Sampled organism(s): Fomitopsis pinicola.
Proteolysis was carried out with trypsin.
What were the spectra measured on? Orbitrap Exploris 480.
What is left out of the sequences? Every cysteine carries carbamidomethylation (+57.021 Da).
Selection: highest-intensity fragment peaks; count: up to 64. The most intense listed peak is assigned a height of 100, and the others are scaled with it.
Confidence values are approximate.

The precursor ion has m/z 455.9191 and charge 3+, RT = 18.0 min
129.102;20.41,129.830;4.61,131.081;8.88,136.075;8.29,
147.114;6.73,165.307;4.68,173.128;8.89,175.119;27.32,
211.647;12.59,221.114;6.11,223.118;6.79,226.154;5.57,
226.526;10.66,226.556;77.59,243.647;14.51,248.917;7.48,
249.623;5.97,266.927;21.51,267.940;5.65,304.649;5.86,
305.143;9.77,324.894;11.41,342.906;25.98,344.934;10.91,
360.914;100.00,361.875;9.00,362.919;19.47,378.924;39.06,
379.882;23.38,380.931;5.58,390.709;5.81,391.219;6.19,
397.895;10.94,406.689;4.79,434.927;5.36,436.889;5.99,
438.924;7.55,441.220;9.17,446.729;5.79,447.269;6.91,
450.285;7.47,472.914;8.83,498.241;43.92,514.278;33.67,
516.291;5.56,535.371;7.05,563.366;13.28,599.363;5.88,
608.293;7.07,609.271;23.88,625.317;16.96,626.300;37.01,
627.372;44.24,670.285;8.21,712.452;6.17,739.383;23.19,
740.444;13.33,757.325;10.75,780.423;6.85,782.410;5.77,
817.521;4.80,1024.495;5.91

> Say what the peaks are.
175.119 is y1 +R; 441.220 is y3 +HE; 221.114 is y3^2; 498.241 is y4 +G; 249.623 is y4^2; 626.300 is y5 +Q; 739.383 is y6 +L; 514.278 is b4; 627.372 is b5 +L; 740.444 is b6 +L; 608.293 is y5-H2O; 609.271 is y5-NH3; 304.649 is y5-H2O^2; 305.143 is y5-NH3^2; 450.285 is b4-CH4SO; 563.366 is b5-CH4SO; 712.452 is a6

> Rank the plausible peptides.
M[+15.9949]RPILLQGHER (0.99)

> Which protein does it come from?
Eukaryotic translation initiation factor 3 subunit I (TIF34, A0A165TTV4, Daedalea quercina), residues 1 to 11.

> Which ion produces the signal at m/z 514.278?
Peak at m/z 514.278, assigned b4: the first 4 residues (MRPI), charge 1+.

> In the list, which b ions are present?
b4, b5 and b6.

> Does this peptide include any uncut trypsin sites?
It has none.